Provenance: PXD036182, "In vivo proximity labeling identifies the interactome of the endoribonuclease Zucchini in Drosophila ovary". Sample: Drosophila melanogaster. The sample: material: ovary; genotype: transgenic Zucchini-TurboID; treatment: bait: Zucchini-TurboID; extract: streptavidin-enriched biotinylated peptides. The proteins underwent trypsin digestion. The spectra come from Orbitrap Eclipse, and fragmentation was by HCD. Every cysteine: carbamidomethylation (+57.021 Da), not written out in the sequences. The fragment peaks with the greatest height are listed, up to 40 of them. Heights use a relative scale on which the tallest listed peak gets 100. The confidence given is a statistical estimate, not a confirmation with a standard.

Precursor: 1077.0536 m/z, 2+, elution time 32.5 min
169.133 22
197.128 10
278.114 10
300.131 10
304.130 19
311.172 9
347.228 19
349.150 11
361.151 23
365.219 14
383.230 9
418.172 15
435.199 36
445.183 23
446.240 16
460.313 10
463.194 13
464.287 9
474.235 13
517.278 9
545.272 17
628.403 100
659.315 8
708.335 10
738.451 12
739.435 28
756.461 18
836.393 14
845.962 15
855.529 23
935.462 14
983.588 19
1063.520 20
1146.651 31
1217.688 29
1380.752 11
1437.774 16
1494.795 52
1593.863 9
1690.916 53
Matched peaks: {"347.228": "y3", "460.313": "y4", "628.403": "y6", "756.461": "y7", "855.529": "y8", "983.588": "y9", "1146.651": "y10", "1217.688": "y11", "1380.752": "y12", "1437.774": "y13", "1494.795": "y14", "1593.863": "y15", "1690.916": "y16", "845.962": "y16^2", "278.114": "b3", "463.194": "b6", "659.315": "b8", "738.451": "y7-18", "739.435": "y7-17", "445.183": "b6-18", "435.199": "a6", "169.133": "internal-PV-28", "197.128": "internal-PV", "311.172": "internal-PVGG", "349.150": "internal-YGGA", "383.230": "internal-PALT", "474.235": "internal-PVGGY", "545.272": "internal-PVGGYA"}
First choice: GGYGGAPVGGYAYQVQPALTVK
Certainty: 0.99
Formula: C99H149N25O29; Calculated mass: 2152.0953 Da; Mass error: -1.2 ppm; Explained intensity: 78%; Bond coverage: 14 of 21; Observed mass: 2152.093 Da